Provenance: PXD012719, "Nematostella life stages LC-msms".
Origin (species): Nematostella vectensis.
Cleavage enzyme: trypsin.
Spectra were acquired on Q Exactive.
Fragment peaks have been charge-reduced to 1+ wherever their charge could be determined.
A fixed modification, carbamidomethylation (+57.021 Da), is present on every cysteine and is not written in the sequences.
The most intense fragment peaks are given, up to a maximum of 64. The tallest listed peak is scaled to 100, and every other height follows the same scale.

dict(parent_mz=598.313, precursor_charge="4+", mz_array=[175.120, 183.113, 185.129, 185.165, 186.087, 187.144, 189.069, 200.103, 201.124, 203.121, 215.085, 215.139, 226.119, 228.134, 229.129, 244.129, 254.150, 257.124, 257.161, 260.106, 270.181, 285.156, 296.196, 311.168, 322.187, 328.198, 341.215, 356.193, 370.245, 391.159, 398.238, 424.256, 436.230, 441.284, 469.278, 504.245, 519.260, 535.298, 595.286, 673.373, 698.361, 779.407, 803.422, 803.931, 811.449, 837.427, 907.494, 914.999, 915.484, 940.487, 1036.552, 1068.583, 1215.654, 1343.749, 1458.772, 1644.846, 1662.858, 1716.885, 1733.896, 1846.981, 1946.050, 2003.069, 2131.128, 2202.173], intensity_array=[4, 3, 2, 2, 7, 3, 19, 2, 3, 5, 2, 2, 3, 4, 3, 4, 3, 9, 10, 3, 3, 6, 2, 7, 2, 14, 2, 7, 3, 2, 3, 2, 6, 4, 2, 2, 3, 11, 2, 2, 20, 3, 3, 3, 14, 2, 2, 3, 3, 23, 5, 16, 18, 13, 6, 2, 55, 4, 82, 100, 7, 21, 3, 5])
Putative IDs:
1. GMAGAGVLAGFDKFKELYVNFR, 0.99
Mods: none
Theoretical neutral mass: 2389.2253 Da
Share of listed intensity explained: 81%
Bond coverage: 19 of 21
Species: Nematostella vectensis
Precursor neutral mass: 2389.223 Da
Labelled peaks:
y(1): 175.120
y(2): 322.187
y(3): 436.230
y(4): 535.298
y(5): 698.361
y(6): 811.449
y(7): 940.487
y(8): 1068.583
y(9): 1215.654
y(10): 1343.749
y(11): 1458.772
y(12)²⁺: 803.422
y(13): 1662.858
y(14): 1733.896
y(15): 1846.981
y(16): 1946.050
y(17): 2003.069
y(19): 2131.128
y(20): 2202.173
b(2): 189.069
b(3): 260.106
y(13)-H2O: 1644.846
y(14)-NH3: 1716.885
y(15)-NH3²⁺: 915.484
internal LA: 185.129
internal GAG: 186.087
internal AGA: 200.103
internal AGV: 228.134
internal DK: 244.129
internal AGAG: 257.124
internal GVL: 270.181
internal GAGV: 285.156
internal AGFD: 391.159
y(12)²⁺+i: 803.931